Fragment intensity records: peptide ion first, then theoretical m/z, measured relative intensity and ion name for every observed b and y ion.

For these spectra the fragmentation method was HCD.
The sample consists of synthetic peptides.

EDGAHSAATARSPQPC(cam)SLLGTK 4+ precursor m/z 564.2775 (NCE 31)
147.113=4558 y1
245.077=607 b2
305.182=2661 y3
418.266=2866 y4
438.236=10000 y8++
502.266=620 y9++
531.350=1169 y5
582.305=709 y17+++
618.382=5996 y6
626.289=6455 b13++
627.992=1288 y18+++
670.678=1562 y20+++
690.319=2981 b14++
707.877=2036 y13++
709.020=1447 y21+++
758.401=2603 y14++
778.413=2634 y7
793.920=1543 y15++
829.438=888 y16++
872.954=553 y17++
875.466=9512 y8

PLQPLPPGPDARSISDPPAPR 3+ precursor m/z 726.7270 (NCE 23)
211.144=692 b2
339.203=5703 b3
436.255=174 b4
537.314=6562 y5
549.340=1331 b5
583.817=885 y11++
646.392=42 b6
718.368=220 y14++
766.894=298 y15++
815.421=3311 y16++
821.433=4727 b16++
871.963=152 y17++
920.489=10000 y18++
984.518=339 y19++
1012.546=341 b10

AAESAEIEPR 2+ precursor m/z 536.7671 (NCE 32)
143.081=7163 b2
175.119=517 y1
272.124=1847 b3
272.172=8867 y2
322.174=144 y5++
357.693=155 y6++
359.156=911 b4
401.209=3721 y7++
401.214=3721 y3
430.193=475 b5
465.730=106 y8++
514.298=5771 y4
559.236=424 b6
643.341=6768 y5
672.320=90 b7
714.378=5352 y6
801.410=10000 y7
930.453=4126 y8
1001.490=335 y9

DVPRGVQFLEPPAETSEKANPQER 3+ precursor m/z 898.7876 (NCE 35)
175.119=1721 y1
215.103=517 b2
304.162=234 y2
376.706=582 b7++
421.728=591 y7++
432.220=155 y3
450.240=912 b8++
468.257=415 b4
486.249=93 y8++
506.782=292 b9++
529.273=2544 y4
529.765=320 y9++
571.304=322 b10++
580.289=613 y10++
624.346=426 b6
643.316=1708 y5
644.810=318 y11++
668.356=348 b12++
680.329=170 y12++
714.353=2717 y6
728.855=2939 y13++
752.405=1952 b7
777.381=10000 y14++
842.448=1642 y7
899.473=7480 b8
971.490=923 y8
1012.557=1248 b9
1058.522=1331 y9
1141.600=6055 b10
1159.570=1273 y10
1288.613=473 y11
1359.650=329 y12
1456.703=832 y13
1553.755=290 y14

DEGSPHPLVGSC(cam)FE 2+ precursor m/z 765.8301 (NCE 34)
148.060=4995 y1
245.077=7896 b2
295.129=10000 y2
302.098=1997 b3
389.130=1246 b4
417.193=91 b8++
455.159=1357 y3
466.727=215 b9++
486.183=99 b5
495.238=282 b10++
523.242=134 y9++
538.754=222 b11++
542.192=119 y4
571.769=57 y10++
599.213=198 y5
615.285=188 y11++
618.769=113 b12++
623.242=3694 b6
698.281=272 y6
720.295=407 b7
833.379=1926 b8
908.418=797 y8
932.447=2625 b9
989.469=1124 b10
1045.477=115 y9
1076.501=1324 b11
1142.530=523 y10
1229.562=58 y11
1236.531=1279 b12
1286.583=196 y12

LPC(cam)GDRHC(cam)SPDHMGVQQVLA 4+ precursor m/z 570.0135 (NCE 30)
203.139=3682 y2
211.144=768 b2
371.175=253 b3
418.695=380 b7++
498.711=283 b8++
521.880=317 b13+++
540.887=2323 b14+++
542.227=943 b9++
543.223=259 b5
573.910=4275 b15+++
616.596=10000 b16+++
648.266=600 b11++
659.282=7954 b17+++
692.305=570 b18+++
716.796=1371 b12++
782.316=963 b13++
810.827=1381 b14++
836.383=260 b7
860.361=3142 b15++
924.390=5840 b16++
988.420=4121 b17++
1037.954=365 b18++
1295.526=356 b11

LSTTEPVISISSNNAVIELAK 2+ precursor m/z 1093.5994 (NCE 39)
147.113=3083 y1
201.123=8828 b2
218.150=5723 y2
331.234=4749 y3
403.219=462 b4
460.277=6489 y4
532.261=1410 b5
573.361=10000 y5
672.429=4900 y6
743.466=1979 y7
857.509=1608 y8
971.552=1910 y9
1058.584=2068 y10
1128.615=702 b11
1145.616=5405 y11
1258.700=1925 y12
1345.732=4482 y13
1458.816=1770 y14
1654.937=1604 y16

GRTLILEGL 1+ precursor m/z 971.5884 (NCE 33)
214.130=2827 b2
315.178=1934 b3
428.262=1971 b4
541.346=2761 b5
654.430=2251 b6
783.472=10000 b7
840.494=2048 b8

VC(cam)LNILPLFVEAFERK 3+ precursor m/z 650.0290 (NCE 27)
147.113=205 y1
260.106=10000 b2
290.166=23 y4++
303.214=551 y2
325.685=123 y5++
373.190=1232 b3
390.206=195 y6++
432.257=186 y3
439.740=262 y7++
487.233=738 b4
513.274=409 y8++
569.816=136 y9++
579.325=555 y4
600.317=921 b5
618.343=6294 y10++
650.362=3918 y5
674.885=5757 y11++
713.401=388 b6
731.427=2117 y12++
779.405=1059 y6
788.448=5093 y13++
810.454=47 b7
844.990=7554 y14++
878.473=833 y7
923.538=171 b8
925.006=1208 y15++
1025.542=599 y8
1070.607=108 b9
1138.625=206 y9
1235.678=3779 y10
1348.762=358 y11
1461.846=65 y12

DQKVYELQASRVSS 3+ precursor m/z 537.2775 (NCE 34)
106.050=826 y1
193.082=591 y2
244.093=1389 b2
303.664=339 y6++
317.663=79 b5++
367.693=150 y7++
372.188=737 b3
382.185=464 b6++
424.235=85 y8++
438.727=198 b7++
448.251=543 y4
471.256=1710 b4
535.283=3669 y5
606.321=10000 y6
634.320=885 b5
659.841=153 b11++
683.870=253 y12++
734.379=4429 y7
763.362=2974 b6
847.463=621 y8
876.446=635 b7
976.506=113 y9
1139.569=83 y10

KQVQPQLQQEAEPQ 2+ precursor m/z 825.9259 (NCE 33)
147.076=1947 y1
244.129=10000 y2
257.161=102 b2
356.229=254 b3
373.172=79 y3
411.745=24 b7++
444.209=13 y4
475.775=32 b8++
484.288=471 b4
539.804=66 b9++
581.341=35 b5
604.325=87 b10++
639.844=27 b11++
701.310=13 y6
704.365=8 b12++
709.399=169 b6
822.483=214 b7
942.453=8 y8
950.542=165 b8
1078.600=67 b9
1167.564=25 y10
1207.643=67 b10
1278.680=69 b11
1407.723=43 b12

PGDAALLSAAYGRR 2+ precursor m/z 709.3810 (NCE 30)
155.081=246 b2
175.119=2756 y1
270.108=1719 b3
341.146=1019 b4
388.242=200 y3
412.183=1105 b5
525.267=1161 b6
574.830=10000 y11++
622.342=313 y5
632.344=1227 y12++
638.351=219 b7
660.855=220 y13++
693.379=363 y6
780.411=1168 y7
893.495=721 y8
1006.579=318 y9
1030.520=241 b11
1243.643=1293 b13

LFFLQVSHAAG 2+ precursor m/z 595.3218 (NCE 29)
147.076=247 y2
218.114=144 y3
261.160=10000 b2
335.169=216 y7++
355.172=1698 y4
391.711=323 y8++
408.228=3796 b3
442.204=2590 y5
465.246=617 y9++
486.769=484 b8++
521.312=460 b4
522.287=477 b9++
538.780=211 y10++
541.273=2218 y6
557.806=71 b10++
649.371=214 b5
669.331=3220 y7
748.439=153 b6
782.416=3313 y8
929.484=5498 y9
972.530=51 b8
1043.567=131 b9
1076.552=827 y10

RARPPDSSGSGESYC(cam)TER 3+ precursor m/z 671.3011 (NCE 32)
175.119=1674 y1
192.627=251 b3++
228.146=217 b2
304.162=142 y2
347.193=10000 b6++
364.655=85 y5++
384.247=302 b3
390.709=394 b7++
405.209=281 y3
434.225=268 b8++
462.736=228 b9++
506.252=142 b10++
534.763=203 b11++
565.240=746 y4
599.284=1256 b12++
642.800=1250 b13++
693.379=157 b6
724.332=1050 b14++
728.303=778 y5
804.347=632 b15++
814.828=855 y15++
815.335=2297 y6
854.871=364 b16++
892.879=468 y16++
919.392=1548 b17++
928.397=1021 y17++
944.378=381 y7
1001.399=771 y8
1088.431=326 y9
1145.453=569 y10
1232.485=287 y11
1319.517=3521 y12
1434.544=109 y13
1628.649=158 y15